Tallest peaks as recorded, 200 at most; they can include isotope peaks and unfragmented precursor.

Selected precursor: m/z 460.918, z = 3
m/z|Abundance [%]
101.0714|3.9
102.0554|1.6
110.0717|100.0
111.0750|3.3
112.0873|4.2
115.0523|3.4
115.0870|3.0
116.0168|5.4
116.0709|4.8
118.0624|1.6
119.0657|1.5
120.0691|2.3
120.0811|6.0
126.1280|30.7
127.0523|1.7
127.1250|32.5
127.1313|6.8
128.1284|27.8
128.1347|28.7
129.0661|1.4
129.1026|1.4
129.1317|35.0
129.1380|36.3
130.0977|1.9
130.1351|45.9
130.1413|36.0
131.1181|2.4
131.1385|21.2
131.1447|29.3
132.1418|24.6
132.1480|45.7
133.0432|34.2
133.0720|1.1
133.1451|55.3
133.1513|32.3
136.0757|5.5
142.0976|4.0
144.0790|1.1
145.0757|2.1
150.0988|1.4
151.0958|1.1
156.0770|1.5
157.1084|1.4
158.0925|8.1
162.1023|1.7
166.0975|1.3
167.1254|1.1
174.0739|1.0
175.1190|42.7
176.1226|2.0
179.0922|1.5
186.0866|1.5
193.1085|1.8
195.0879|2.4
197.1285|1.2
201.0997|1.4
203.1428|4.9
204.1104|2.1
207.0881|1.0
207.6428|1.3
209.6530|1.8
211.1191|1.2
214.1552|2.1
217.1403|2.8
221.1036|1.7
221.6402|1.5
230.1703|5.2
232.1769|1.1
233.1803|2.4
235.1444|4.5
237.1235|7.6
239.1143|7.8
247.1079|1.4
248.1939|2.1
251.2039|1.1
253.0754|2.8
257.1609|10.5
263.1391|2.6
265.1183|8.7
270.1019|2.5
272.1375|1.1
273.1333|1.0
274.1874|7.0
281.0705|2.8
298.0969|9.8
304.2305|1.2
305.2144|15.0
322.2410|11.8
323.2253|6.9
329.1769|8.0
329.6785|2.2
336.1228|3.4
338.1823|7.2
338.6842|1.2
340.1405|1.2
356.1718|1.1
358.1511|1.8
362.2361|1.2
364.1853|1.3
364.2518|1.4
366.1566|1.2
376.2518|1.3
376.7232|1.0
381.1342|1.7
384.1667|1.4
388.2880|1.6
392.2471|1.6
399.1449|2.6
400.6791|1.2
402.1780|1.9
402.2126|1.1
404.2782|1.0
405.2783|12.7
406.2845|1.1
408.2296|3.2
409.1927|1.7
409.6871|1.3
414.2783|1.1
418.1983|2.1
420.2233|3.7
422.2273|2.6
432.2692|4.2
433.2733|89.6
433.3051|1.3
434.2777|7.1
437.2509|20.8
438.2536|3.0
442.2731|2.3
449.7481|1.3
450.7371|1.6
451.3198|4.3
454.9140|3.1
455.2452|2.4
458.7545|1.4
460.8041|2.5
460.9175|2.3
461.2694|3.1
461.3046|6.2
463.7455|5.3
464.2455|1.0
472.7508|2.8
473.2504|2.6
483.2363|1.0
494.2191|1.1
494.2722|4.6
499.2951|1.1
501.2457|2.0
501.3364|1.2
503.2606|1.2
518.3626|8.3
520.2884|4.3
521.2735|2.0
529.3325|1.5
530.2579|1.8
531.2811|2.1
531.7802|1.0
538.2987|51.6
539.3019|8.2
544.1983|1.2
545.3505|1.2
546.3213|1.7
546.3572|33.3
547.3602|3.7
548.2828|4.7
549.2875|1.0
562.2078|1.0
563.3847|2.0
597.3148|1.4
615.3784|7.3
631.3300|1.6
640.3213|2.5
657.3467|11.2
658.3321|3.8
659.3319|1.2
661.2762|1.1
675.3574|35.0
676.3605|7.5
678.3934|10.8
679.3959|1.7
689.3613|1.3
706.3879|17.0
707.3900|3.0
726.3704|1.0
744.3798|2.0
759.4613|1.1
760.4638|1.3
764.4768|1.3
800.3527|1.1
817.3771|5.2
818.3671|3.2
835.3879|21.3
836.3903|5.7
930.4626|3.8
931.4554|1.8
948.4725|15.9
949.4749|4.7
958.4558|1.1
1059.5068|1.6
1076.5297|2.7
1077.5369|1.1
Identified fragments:
175.1190  y1 +R
274.1874  y2 +V
437.2509  y3 +Y
538.2987  y4 +T
675.3574  y5 +H
338.1823  y5++
835.3879  y6 +C(cam)
418.1983  y6++
948.4725  y7 +L
433.2733  b1 +(tmtpro)-Q
546.3572  b2 +L
706.3879  b3 +C(cam)
422.2273  b4++ +H
472.7508  b5++ +T
157.1084  y1-H2O
158.0925  y1-NH3
257.1609  y2-NH3
420.2233  y3-NH3
520.2884  y4-H2O
521.2735  y4-NH3
657.3467  y5-H2O
658.3321  y5-NH3
329.1769  y5-H2O++
817.3771  y6-H2O
818.3671  y6-NH3
409.1927  y6-H2O++
409.6871  y6-NH3++
930.4626  y7-H2O
529.3325  b2-NH3
689.3613  b3-NH3
463.7455  b5-H2O++
405.2783  a1
518.3626  a2
678.3934  a3
454.9140  precursor-H2O+++
460.9175  precursor+++
211.1191  int. HT-CO
221.1036  int. HT-H2O
235.1444  int. YV-CO
237.1235  int. TY-CO
239.1143  int. HT
247.1079  int. TY-H2O
263.1391  int. YV
265.1183  int. TY
270.1019  int. C(cam)H-CO
298.0969  int. C(cam)H
364.1853  int. TYV
381.1342  int. C(cam)HT-H2O
384.1667  int. HTY-H2O
399.1449  int. C(cam)HT
402.1780  int. HTY
501.2457  int. HTYV
562.2078  int. C(cam)HTY
101.0714  imm Q
110.0717  imm H
112.0873  imm R-NH3
133.0432  imm C(cam)
136.0757  imm Y
305.2144  intact tag
126.1280  tag reporter
127.1250  tag reporter
127.1313  tag reporter
128.1284  tag reporter
128.1347  tag reporter
129.1317  tag reporter
129.1380  tag reporter
130.1351  tag reporter
130.1413  tag reporter
131.1385  tag reporter
131.1447  tag reporter
132.1418  tag reporter
132.1480  tag reporter
133.1451  tag reporter
133.1513  tag reporter
111.0750  imm H isotope
176.1226  y1 isotope
329.6785  y5-H2O++ isotope
338.6842  y5++ isotope
406.2845  a1 isotope
434.2777  b1 isotope
438.2536  y3 isotope
455.2452  precursor-H2O+++ isotope
464.2455  b5-H2O++ isotope
473.2504  b5++ isotope
539.3019  y4 isotope
547.3602  b2 isotope
659.3319  y5-NH3 isotope
676.3605  y5 isotope
679.3959  a3 isotope
707.3900  b3 isotope
836.3903  y6 isotope
949.4749  y7 isotope
Proposed sequence: (tmtpro)-QLC(cam)HTYVR (0.99)
Modifications: a TMTpro tag on the N-terminus and carbamidomethylation on C3
Formula: C54[13C]7H98N16[15N]2O16S
Share of listed intensity explained: 84%
Order not shown by the fragments: none

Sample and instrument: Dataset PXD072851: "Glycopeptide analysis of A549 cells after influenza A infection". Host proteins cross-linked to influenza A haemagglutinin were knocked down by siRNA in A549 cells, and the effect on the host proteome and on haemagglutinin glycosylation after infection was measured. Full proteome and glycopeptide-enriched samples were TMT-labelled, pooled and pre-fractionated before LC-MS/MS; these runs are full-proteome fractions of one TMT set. Sample conditions: organism: Homo sapiens; influenza A virus; strain: A549; material: cells; fraction: F14. Digestion protease: trypsin. Peptides were fragmented with HCD.